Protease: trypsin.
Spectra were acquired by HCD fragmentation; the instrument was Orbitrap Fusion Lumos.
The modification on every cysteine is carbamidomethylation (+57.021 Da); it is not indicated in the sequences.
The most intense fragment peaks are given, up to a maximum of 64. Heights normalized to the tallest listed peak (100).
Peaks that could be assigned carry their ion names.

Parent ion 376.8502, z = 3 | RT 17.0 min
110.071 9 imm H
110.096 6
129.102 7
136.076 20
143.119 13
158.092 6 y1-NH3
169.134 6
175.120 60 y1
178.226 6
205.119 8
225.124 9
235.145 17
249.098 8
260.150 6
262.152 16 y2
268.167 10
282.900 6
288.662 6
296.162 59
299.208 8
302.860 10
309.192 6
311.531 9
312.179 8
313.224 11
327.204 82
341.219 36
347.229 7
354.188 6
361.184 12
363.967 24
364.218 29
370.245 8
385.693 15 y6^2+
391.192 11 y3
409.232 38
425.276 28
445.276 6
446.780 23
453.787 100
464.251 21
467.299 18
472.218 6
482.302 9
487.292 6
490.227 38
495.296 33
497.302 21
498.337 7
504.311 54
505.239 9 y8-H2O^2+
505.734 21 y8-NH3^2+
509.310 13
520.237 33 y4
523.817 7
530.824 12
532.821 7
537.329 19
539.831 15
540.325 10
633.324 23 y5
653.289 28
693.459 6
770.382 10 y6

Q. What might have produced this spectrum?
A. {"TQEHIEESR": "confident, 99%"}